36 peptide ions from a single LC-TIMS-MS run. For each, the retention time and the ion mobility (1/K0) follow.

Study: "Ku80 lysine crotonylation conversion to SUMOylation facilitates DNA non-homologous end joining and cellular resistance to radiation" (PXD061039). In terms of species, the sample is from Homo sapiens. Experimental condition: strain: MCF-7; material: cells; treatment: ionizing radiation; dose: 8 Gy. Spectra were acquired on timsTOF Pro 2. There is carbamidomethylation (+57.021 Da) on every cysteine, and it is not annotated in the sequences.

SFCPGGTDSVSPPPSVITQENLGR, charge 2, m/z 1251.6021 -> 1/K0 1.304, RT 48.3 min
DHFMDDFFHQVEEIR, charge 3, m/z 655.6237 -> 1/K0 0.906, RT 69.4 min
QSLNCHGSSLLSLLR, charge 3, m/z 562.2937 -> 1/K0 0.833, RT 47.4 min
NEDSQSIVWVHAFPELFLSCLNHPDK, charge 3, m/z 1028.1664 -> 1/K0 1.222, RT 80.5 min
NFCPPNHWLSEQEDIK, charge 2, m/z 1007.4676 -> 1/K0 1.175, RT 39.3 min
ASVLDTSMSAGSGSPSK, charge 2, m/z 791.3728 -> 1/K0 1.056, RT 20.4 min
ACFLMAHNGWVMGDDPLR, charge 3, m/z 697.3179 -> 1/K0 0.903, RT 59.3 min
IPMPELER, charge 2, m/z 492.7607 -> 1/K0 0.854, RT 31.8 min
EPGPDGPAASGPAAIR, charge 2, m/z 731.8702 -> 1/K0 0.990, RT 40.3 min
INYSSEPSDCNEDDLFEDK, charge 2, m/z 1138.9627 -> 1/K0 1.222, RT 37.3 min
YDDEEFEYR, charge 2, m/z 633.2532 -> 1/K0 0.955, RT 21.4 min
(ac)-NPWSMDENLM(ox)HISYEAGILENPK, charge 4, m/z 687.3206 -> 1/K0 0.911, RT 55.0 min
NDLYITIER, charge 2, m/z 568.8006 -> 1/K0 0.902, RT 20.7 min
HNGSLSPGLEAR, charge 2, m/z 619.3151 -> 1/K0 0.929, RT 7.5 min
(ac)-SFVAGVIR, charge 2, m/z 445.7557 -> 1/K0 0.814, RT 56.8 min
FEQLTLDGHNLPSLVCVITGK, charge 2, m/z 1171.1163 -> 1/K0 1.319, RT 77.7 min
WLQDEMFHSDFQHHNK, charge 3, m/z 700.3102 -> 1/K0 0.927, RT 28.6 min
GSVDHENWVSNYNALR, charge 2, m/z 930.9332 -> 1/K0 1.130, RT 30.7 min
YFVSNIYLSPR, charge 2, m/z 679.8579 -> 1/K0 1.020, RT 47.3 min
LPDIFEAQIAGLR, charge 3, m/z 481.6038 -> 1/K0 0.822, RT 70.2 min
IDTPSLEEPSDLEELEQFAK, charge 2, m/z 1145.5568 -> 1/K0 1.269, RT 75.3 min
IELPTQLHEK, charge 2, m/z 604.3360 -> 1/K0 0.951, RT 22.1 min
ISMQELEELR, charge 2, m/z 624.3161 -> 1/K0 0.959, RT 47.7 min
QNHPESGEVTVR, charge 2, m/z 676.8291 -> 1/K0 0.957, RT 4.4 min
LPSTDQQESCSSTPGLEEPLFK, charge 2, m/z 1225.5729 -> 1/K0 1.273, RT 48.3 min
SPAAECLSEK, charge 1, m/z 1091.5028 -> 1/K0 1.188, RT 6.5 min
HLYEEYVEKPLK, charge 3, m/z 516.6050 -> 1/K0 0.823, RT 20.3 min
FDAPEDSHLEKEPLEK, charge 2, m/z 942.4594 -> 1/K0 1.148, RT 19.6 min
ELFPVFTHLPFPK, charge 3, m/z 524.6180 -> 1/K0 0.837, RT 75.9 min
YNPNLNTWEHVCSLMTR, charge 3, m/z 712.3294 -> 1/K0 0.893, RT 52.7 min
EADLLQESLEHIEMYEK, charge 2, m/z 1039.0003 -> 1/K0 1.263, RT 71.3 min
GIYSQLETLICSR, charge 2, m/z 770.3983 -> 1/K0 1.058, RT 68.6 min
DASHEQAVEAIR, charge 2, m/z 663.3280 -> 1/K0 0.973, RT 8.7 min
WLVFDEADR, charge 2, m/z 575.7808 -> 1/K0 0.898, RT 49.6 min
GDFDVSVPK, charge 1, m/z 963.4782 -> 1/K0 1.175, RT 26.3 min
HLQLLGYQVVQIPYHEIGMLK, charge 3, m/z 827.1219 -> 1/K0 1.087, RT 72.6 min